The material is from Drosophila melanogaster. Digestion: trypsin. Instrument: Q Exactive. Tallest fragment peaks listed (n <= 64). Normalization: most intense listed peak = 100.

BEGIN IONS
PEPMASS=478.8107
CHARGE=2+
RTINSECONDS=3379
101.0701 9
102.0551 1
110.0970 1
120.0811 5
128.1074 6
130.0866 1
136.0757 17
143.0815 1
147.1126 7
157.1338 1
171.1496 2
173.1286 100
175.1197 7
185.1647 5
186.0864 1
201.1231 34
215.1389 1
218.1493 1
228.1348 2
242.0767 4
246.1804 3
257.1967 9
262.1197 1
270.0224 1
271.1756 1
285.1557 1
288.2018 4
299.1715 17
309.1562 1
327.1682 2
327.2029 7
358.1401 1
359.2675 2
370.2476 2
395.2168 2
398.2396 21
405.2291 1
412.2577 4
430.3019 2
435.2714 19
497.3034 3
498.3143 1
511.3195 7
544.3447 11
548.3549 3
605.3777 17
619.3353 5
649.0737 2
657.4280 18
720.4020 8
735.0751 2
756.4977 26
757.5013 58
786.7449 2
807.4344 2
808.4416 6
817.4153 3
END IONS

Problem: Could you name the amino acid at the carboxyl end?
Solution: The residue is lysine (K).

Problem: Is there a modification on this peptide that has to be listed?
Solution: No, none.

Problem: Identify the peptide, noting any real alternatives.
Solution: TVVINALVK [99%]

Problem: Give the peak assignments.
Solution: 130.0866 y_1-NH3+, 147.1126 y_1+, 173.1286 a_2+, 186.0864 internal NA, 201.1231 b_2+, 228.1348 internal IN, 246.1804 y_2+, 299.1715 internal INA, 327.2029 internal VIN, 359.2675 y_3+, 398.2396 internal VINA, 412.2577 internal INAL, 430.3019 y_4+, 544.3447 y_5+, 657.4280 y_6+, 756.4977 y_7+

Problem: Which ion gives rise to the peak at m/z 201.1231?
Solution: At m/z 201.1231: b_2+, corresponding to the first 2 residues (TV), charge 1+.

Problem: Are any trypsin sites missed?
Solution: None present.

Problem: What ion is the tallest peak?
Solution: m/z 173.1286 is assigned as a_2+, that is, the first 2 residues (TV), charge 1+, minus CO.

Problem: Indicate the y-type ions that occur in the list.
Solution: y1, y2, y3, y4, y5, y6 and y7.